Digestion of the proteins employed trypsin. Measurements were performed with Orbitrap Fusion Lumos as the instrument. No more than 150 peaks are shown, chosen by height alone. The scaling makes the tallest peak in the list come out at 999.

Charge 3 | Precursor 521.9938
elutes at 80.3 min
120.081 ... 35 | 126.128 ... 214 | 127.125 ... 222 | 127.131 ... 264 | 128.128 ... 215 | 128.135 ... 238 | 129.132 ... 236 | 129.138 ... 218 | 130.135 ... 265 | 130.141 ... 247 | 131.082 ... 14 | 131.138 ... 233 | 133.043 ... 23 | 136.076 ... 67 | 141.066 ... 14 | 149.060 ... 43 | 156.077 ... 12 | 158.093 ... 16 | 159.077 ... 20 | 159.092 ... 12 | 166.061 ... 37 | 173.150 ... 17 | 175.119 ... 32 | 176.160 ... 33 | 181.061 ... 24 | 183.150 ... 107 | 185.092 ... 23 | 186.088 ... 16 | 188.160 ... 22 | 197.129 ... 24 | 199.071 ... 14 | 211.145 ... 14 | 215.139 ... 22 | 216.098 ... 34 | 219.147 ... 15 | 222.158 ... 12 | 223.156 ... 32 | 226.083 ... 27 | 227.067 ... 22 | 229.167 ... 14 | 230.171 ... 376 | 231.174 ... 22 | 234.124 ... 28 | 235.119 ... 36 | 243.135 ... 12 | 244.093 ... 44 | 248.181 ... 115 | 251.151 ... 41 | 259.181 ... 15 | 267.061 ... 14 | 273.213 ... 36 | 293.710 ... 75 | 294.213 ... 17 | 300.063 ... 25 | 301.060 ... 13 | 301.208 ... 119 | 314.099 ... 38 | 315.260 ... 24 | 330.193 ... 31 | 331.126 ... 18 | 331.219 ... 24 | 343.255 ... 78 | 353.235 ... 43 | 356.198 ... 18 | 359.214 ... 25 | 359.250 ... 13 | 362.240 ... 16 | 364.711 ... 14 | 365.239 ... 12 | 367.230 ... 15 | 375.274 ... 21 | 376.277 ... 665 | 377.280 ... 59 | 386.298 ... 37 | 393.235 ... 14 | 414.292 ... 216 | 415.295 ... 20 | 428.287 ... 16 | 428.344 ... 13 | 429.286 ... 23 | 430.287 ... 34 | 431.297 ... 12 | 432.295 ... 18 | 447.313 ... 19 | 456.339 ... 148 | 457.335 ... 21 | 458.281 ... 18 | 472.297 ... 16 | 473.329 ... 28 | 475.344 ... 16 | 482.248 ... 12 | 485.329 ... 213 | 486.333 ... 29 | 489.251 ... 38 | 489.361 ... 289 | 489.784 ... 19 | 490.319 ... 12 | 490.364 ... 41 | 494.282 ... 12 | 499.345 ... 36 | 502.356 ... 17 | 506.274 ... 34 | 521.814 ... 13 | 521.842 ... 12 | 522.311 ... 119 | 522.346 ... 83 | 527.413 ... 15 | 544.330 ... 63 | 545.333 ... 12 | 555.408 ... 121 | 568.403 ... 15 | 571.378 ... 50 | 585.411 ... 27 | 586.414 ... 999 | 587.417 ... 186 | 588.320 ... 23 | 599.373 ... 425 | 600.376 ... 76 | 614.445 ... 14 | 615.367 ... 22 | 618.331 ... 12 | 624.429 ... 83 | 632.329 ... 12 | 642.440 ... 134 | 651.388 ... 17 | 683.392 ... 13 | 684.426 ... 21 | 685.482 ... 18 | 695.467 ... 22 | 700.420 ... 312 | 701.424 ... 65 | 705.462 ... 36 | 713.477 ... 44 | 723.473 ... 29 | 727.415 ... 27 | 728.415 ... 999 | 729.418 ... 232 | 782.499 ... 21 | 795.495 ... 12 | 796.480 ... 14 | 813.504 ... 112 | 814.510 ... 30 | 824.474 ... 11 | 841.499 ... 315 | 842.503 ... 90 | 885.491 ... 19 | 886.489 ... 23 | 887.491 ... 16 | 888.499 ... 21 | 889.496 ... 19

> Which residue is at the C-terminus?
The residue is lysine (K).

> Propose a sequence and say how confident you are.
1. [TMT6plex]-ALANELHPIK[TMT6plex] - 99%

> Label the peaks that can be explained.
126.128 is tag reporter, 127.125 is tag reporter, 127.131 is tag reporter, 128.128 is tag reporter, 128.135 is tag reporter, 129.132 is tag reporter, 129.138 is tag reporter, 130.135 is tag reporter, 130.141 is tag reporter, 131.138 is tag reporter, 158.093 is AN-CO internal, 183.150 is PI-CO internal, 186.088 is AN internal, 211.145 is PI internal, 215.139 is EL-CO internal, 216.098 is NE-CO internal, 223.156 is LH-CO internal, 226.083 is NE-H2O internal, 230.171 is whole tag, 231.174 is whole tag isotope, 235.119 is HP internal, 243.135 is EL internal, 244.093 is NE internal, 251.151 is LH internal, 273.213 is a_1, 293.710 is y_3(2+), 294.213 is y_3(2+) isotope, 301.208 is b_1, 359.250 is y_1-NH3, 362.240 is y_4(2+), 376.277 is y_1, 377.280 is y_1 isotope, 386.298 is a_2, 414.292 is b_2, 415.295 is b_2 isotope, 457.335 is a_3, 485.329 is b_3, 486.333 is b_3 isotope, 489.361 is y_2, 489.784 is b_7(2+), 490.364 is y_2 isotope, 568.403 is y_3-H2O, 571.378 is a_4, 586.414 is y_3, 587.417 is y_3 isotope, 599.373 is b_4, 600.376 is b_4 isotope, 700.420 is a_5, 701.424 is a_5 isotope, 705.462 is y_4-H2O, 723.473 is y_4, 728.415 is b_5, 729.418 is b_5 isotope, 813.504 is a_6, 814.510 is a_6 isotope, 824.474 is b_6-NH3, 841.499 is b_6, 842.503 is b_6 isotope

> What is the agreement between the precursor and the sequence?
Taking 521.9923 as the calculated m/z, the error equals +2.9 ppm.

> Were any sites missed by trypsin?
There are none.